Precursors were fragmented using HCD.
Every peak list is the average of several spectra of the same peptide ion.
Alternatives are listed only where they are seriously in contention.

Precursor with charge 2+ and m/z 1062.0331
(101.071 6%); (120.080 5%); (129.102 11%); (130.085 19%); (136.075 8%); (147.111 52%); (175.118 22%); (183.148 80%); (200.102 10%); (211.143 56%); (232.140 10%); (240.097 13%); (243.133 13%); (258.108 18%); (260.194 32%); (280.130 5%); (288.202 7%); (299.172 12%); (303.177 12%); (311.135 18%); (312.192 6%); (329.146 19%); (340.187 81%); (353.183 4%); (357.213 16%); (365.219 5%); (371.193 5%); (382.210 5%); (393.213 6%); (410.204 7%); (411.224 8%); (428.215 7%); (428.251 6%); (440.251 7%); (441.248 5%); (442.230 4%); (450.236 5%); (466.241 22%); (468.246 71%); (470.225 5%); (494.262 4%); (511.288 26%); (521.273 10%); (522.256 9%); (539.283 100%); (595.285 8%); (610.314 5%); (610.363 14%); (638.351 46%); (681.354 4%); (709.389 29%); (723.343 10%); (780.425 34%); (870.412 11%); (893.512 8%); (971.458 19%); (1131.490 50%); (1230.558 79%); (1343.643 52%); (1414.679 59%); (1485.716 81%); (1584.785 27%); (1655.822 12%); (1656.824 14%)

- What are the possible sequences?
  PLEQAVAAIVC[+57.0215]TFQEYAGR [near certain, 99%]

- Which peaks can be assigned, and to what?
  Q immonium	101.071
F immonium	120.080
Y immonium	136.075
y1	175.118
a2	183.148
internal-QA	200.102
b2	211.143
y2	232.140
internal-EQ-H2O	240.097
internal-LE	243.133
internal-EQ	258.108
internal-QAV	299.172
y3	303.177
internal-EQA-H2O	311.135
a3	312.192
internal-EQA	329.146
b3	340.187
internal-LEQ-H2O	353.183
internal-LEQ	371.193
internal-EQAV	428.215
a4	440.251
internal-LEQA	442.230
b4-H2O	450.236
y4	466.241
b4	468.246
a5	511.288
b5-H2O	521.273
b5-NH3	522.256
b5	539.283
y5	595.285
a6	610.363
b6	638.351
b7	709.389
y6	723.343
b8	780.425
y7	870.412
b9	893.512
y8	971.458
y9	1131.490
y10	1230.558
y11	1343.643
y12	1414.679
y13	1485.716
y14	1584.785
y15	1655.822
y15 isotope	1656.824

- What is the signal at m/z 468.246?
  The peak at m/z 468.246 is the ion b4, which here means the first 4 residues (PLEQ), charge 1+.